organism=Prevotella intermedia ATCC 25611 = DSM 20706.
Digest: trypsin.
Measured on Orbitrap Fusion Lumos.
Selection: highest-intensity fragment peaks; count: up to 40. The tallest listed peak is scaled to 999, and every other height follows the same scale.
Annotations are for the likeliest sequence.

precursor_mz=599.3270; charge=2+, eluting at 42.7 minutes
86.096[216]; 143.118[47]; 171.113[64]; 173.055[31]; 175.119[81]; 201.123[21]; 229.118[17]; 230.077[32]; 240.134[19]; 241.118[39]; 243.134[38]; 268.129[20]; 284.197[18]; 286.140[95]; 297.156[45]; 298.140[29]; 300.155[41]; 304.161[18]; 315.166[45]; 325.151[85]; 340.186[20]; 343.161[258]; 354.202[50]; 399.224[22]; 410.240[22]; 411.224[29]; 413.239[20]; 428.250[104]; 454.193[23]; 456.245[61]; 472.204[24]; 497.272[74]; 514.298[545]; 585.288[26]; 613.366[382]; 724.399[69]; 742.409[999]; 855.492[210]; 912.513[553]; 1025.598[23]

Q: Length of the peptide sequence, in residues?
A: Residues: 11.

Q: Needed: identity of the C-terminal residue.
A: Arginine (R)

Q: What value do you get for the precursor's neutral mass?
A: 1196.639 Da, where the mass equals 2 times (m/z − 1.00728).

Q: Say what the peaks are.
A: y1 +R = 175.119, y2 +E = 304.161, y4 +PI = 514.298, y5 +V = 613.366, y6 +E = 742.409, y7 +I = 855.492, y7++ = 428.250, y8 +G = 912.513, y9 +L = 1025.598, b2 +GD = 173.055, b3 +L = 286.140, b4 +G = 343.161, b5 +I = 456.245, b6 +E = 585.288, y4-NH3 = 497.272, y6-H2O = 724.399, b3-H2O = 268.129, b4-H2O = 325.151, a4 = 315.166, int LG-CO = 143.118, int LG = 171.113, int DL-CO = 201.123, int DL = 229.118, int IE = 243.134, int LGI = 284.197, int GIE = 300.155, int PIE = 340.186, int DLGI = 399.224, int LGIE = 413.239, immonium L/I = 86.096

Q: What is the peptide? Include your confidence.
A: GDLGIEVPIER, confident

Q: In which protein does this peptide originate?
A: Pyruvate kinase (pyk, A0A2M8TLC7), residues 238 to 248 (not unique: other genes encoding it, 2).

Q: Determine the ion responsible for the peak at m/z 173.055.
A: Identity of m/z 173.055: b2 - the first 2 residues (GD), charge 1+.

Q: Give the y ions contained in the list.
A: y1, y2, y4, y5, y6, y7, y8 and y9.